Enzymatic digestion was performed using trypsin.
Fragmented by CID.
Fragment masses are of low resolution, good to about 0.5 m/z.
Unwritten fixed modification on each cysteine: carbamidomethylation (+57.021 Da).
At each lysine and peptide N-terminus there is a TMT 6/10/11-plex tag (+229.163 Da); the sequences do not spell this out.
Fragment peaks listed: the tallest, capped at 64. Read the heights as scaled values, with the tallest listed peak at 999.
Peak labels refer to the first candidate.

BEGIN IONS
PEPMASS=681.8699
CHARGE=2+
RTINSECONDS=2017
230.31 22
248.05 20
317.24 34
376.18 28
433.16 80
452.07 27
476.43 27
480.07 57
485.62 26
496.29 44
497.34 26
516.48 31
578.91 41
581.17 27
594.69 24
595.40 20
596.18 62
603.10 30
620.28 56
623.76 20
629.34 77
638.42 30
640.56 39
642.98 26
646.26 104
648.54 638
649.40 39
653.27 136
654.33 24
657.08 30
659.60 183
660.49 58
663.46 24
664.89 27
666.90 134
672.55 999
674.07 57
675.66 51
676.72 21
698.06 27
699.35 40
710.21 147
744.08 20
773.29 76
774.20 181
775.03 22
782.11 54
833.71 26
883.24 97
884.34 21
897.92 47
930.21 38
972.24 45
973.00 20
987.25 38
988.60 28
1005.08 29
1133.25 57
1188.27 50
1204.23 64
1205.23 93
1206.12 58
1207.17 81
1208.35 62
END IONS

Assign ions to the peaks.
y1 +K 376.18 | y2 +G 433.16 | y3 +Y 596.18 | y4 +G 653.27 | y6 +TE 883.24 | b2 +SY 480.07 | b3 +T 581.17 | b4 +E 710.21 | b6 +GY 930.21 | b7 +G 987.25 | a2 452.07 | prec-H2O(2+) 672.55 | y4 iso1 654.33 | y6 iso1 884.34

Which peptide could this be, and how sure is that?
SYTEGYGK
Confidence: near certain
Could also be: none in contention

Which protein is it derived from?
Neutral amino acid transporter 9 (Slc38a9, Q8BGD6), residues 108 to 115.

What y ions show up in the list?
y1, y2, y3, y4 and y6.

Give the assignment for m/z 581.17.
m/z 581.17 is b3: the first 3 residues (SYT), charge 1+.

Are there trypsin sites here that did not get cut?
None.